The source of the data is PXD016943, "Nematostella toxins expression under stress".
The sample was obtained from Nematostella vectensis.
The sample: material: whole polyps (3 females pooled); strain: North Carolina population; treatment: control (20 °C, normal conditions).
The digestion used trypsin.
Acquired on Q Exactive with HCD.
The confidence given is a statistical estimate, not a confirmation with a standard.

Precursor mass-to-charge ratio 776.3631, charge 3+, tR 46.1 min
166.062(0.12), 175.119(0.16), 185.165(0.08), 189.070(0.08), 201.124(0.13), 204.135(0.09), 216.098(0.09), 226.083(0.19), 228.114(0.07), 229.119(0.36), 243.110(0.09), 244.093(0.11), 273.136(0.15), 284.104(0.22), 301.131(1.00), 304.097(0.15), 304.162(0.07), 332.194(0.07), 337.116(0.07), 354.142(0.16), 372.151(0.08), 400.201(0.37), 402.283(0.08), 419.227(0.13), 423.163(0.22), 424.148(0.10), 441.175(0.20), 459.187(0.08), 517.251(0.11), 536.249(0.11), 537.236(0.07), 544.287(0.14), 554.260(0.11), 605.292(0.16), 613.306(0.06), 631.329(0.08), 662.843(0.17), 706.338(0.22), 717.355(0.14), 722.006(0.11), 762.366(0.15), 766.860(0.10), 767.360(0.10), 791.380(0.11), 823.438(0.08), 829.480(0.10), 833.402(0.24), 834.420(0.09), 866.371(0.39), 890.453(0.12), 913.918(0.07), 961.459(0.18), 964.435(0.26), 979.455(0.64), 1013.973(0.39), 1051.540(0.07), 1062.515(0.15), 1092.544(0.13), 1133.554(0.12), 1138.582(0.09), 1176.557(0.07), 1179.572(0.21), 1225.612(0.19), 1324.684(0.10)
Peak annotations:
175.119  y1
402.283  y3
791.380  y6
890.453  y7
1133.554  y9
631.329  y10 2+
717.355  y12 2+
913.918  y15 2+
964.435  y16 2+
1013.973  y17 2+
722.006  y18 3+
301.131  b2
400.201  b3
273.136  a2
Rank 1: YHVTYDDGDKGWVNC(+57.02)DKVR
Confidence: almost certain, 99%
Monoisotopic mass: 2326.0437 Da
Mass error: +10.2 ppm
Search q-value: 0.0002
Observed mass: 2326.067 Da